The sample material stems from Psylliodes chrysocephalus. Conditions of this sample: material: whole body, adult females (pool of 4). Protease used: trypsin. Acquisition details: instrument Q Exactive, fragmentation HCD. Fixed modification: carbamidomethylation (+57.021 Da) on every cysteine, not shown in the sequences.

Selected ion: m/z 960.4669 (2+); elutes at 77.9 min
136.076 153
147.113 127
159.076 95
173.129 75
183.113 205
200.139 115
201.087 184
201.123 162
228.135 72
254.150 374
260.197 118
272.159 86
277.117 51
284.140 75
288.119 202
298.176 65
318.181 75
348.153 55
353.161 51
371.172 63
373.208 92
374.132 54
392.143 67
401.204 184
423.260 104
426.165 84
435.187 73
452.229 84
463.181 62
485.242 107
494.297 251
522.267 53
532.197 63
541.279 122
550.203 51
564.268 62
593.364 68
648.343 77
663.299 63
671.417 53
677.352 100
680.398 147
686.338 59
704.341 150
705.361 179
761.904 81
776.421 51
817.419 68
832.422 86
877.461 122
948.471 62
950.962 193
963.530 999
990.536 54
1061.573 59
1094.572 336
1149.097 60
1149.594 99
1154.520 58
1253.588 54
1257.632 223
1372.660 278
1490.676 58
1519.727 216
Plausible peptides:
- LSAEFDYMPWSVAYIK, probability 99%
Mods: none | Intensity explained: 71% | Backbone bonds with an ion: 13 of 15 | Organism: Psylliodes chrysocephalus | Residues whose order the peaks leave open: L1-S2, P9-W10
Ions assigned: 136.076 [imm(Y)]; 147.113 [y1]; 159.076 [internal-SA]; 173.129 [a2]; 183.113 [b2-H2O]; 201.087 [internal-AE]; 201.123 [b2]; 254.150 [b3-H2O]; 260.197 [y2]; 272.159 [b3]; 277.117 [internal-EF]; 284.140 [internal-PW]; 288.119 [internal-SAE]; 348.153 [internal-AEF]; 353.161 [internal-PWS-H2O]; 371.172 [internal-PWS]; 373.208 [a4]; 374.132 [internal-EFD-H2O]; 392.143 [internal-EFD]; 401.204 [b4]; 423.260 [y3]; 426.165 [internal-FDY]; 435.187 [internal-SAEF]; 463.181 [internal-AEFD]; 494.297 [y4]; 541.279 [internal-PWSVA]; 593.364 [y5]; 663.299 [b6]; 680.398 [y6]; 704.341 [internal-PWSVAY]; 963.530 [y8]; 1094.572 [y9]; 1257.632 [y10]; 1372.660 [y11]; 1519.727 [y12]